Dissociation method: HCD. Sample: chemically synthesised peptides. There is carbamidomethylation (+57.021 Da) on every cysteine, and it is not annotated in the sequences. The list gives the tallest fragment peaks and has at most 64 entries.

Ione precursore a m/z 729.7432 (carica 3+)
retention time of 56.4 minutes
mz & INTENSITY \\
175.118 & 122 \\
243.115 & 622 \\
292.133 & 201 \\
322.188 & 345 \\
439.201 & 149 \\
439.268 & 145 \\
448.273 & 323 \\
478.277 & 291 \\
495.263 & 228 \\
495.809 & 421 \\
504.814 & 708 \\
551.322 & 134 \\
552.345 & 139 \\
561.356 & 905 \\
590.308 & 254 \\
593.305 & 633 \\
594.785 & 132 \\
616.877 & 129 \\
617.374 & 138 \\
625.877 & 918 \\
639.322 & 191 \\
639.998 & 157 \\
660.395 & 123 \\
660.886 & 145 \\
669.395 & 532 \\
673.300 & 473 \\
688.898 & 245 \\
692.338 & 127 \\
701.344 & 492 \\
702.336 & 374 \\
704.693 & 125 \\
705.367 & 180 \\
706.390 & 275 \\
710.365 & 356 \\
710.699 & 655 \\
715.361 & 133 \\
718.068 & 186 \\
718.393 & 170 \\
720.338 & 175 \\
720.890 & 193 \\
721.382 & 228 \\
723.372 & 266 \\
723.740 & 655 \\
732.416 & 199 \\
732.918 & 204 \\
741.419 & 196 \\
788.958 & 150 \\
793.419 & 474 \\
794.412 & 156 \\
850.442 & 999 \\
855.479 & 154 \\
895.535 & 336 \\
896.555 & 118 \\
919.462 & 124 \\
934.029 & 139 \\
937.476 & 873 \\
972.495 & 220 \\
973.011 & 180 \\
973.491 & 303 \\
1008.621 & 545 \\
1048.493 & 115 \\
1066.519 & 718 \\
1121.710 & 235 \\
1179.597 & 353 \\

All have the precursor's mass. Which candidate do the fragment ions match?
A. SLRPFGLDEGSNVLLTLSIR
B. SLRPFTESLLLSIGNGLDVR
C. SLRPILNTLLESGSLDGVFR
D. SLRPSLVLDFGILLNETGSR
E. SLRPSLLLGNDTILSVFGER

Option C.

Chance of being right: 99%
Fragment matches:
* 850.442 = y8
* 625.877 = b11²⁺
* 561.356 = b10²⁺
* 937.476 = y9
* 1066.519 = y10
* 504.814 = b9²⁺
* 723.740 = parent-H2O³⁺
* 593.305 = y5
* 1008.621 = b9
* 669.395 = b12²⁺
* 793.419 = y7
* 495.809 = b9-H2O²⁺
* 1179.597 = y11
* 322.188 = y2
* 895.535 = b8
* 448.273 = b8²⁺
* 478.277 = y4
* 706.390 = y6
* 590.308 = y11²⁺
* 688.898 = b13-H2O²⁺
* 1121.710 = b10
* 732.918 = b14-H2O²⁺ iso1
* 732.416 = b14-H2O²⁺
* 741.419 = b14²⁺
* 855.479 = b16²⁺
* 788.958 = b15-H2O²⁺
* 660.886 = b12-NH3²⁺
* 439.268 = b8-H2O²⁺
* 552.345 = b10-H2O²⁺
* 617.374 = b11-H2O²⁺ iso1
* 616.877 = b11-H2O²⁺
* 919.462 = y9-H2O
* 660.395 = b12-H2O²⁺
* 175.118 = y1